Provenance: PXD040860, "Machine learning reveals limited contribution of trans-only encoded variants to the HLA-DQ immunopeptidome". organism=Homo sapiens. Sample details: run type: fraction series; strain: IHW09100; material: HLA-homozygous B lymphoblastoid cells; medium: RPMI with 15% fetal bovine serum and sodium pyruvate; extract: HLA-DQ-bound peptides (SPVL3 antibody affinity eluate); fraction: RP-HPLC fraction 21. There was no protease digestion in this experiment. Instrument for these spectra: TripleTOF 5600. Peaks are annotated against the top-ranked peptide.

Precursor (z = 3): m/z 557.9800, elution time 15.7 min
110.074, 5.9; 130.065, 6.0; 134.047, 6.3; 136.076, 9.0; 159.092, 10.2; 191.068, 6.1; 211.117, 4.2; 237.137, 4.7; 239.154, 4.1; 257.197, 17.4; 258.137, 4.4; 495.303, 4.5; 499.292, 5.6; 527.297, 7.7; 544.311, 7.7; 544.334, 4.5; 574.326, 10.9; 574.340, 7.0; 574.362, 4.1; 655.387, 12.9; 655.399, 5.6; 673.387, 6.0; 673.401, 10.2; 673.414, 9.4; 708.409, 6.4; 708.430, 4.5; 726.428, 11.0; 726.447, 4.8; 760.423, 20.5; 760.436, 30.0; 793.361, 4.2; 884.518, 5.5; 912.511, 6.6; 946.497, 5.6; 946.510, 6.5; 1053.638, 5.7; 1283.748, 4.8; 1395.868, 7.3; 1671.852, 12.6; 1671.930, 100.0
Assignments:
Imm-W: 159.092
b5: 527.297
y5: 574.326
b6: 655.387
y6: 673.401
b7-H2O: 708.409
b7: 726.428
y7: 760.436
a8: 884.518
b8: 912.511
y8: 946.510
p: 1671.930
Likeliest peptide: GERALKAWSVARLSQ (90%)
Molecular formula: C73H122N24O21; Calculated monoisotopic mass: 1670.9216 Da; Error: -2.1 ppm; Matched intensity: 53%; Bonds covered: 6 of 14; Residues the ladder does not order: G1-L5, A11-Q15